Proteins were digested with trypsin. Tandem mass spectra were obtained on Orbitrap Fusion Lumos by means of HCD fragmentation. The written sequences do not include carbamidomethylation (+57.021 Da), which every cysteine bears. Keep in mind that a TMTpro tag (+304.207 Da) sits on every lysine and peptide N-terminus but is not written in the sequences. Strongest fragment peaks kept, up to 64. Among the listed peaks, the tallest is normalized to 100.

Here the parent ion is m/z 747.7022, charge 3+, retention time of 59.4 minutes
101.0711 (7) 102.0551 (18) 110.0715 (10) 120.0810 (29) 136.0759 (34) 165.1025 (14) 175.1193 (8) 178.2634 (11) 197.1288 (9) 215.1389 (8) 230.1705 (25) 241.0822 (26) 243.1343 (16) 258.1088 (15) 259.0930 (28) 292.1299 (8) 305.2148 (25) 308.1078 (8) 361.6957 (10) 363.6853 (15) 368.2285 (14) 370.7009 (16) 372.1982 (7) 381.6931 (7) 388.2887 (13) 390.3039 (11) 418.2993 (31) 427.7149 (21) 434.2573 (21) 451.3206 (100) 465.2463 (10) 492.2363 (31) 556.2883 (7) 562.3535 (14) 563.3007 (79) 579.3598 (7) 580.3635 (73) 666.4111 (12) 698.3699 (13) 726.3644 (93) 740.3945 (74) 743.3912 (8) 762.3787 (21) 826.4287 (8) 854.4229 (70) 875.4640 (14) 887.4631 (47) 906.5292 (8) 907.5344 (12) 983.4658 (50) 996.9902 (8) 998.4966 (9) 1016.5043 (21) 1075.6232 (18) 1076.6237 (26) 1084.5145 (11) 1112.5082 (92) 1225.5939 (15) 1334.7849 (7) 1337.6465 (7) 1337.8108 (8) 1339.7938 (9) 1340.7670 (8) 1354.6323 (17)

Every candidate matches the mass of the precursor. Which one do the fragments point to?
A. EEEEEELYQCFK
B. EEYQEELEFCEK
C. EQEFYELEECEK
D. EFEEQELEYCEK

B: EEYQEELEFCEK. Series b and y, matched ions: 3 for A, 14 for B, 7 for C and 5 for D.

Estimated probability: 99%
What each peak is: {"y1": 451.3206, "b3": 726.3644, "b6": 1112.5082, "b2": 563.3007, "y3": 740.3945, "y2": 580.3635, "b4": 854.4229, "b5": 983.4658, "y4": 887.4631, "immonium Y": 136.0759, "immonium F": 120.0810, "int. EE": 259.0930, "int. EE-H2O": 241.0822, "intact tag": 305.2148, "b1": 434.2573, "y5": 1016.5043, "immonium E": 102.0551, "b8": 1354.6323, "y3^2": 370.7009, "int. EL": 243.1343, "int. QE": 258.1088, "b7": 1225.5939, "y2-H2O": 562.3535, "a3": 698.3699, "a6": 1084.5145, "y3-H2O^2": 361.6957, "y5-H2O": 998.4966, "int. EL-CO": 215.1389, "int. YQ": 292.1299, "a4": 826.4287, "int. FC": 308.1078, "immonium Q": 101.0711, "y6-H2O^2": 556.2883}